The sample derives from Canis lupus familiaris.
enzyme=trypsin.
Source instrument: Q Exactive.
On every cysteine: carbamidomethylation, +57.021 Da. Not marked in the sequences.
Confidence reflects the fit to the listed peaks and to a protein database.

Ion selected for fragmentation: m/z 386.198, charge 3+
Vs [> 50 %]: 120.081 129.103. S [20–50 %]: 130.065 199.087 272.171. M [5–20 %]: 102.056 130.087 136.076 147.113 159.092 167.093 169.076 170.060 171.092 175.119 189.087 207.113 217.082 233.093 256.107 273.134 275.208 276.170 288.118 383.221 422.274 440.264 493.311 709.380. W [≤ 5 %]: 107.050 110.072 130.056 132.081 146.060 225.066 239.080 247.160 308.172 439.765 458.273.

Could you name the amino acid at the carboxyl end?
Lysine, i.e. K.

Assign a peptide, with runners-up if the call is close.
1) NWFSEAFKK [0.99]

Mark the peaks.
mz,ion
102.056,immonium E
120.081,immonium F
129.103,y1-H2O
130.087,y1-NH3
147.113,y1
159.092,immonium W
247.160,y4²⁺
273.134,a2
275.208,y2
288.118,int SEA
422.274,y3
493.311,y4
709.380,y6

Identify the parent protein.
Apolipoprotein C-I (APOC1, P56595), residues 70 to 78.

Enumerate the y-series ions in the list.
y1, y2, y3, y4 and y6.

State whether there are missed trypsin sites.
1 left uncut: after K8.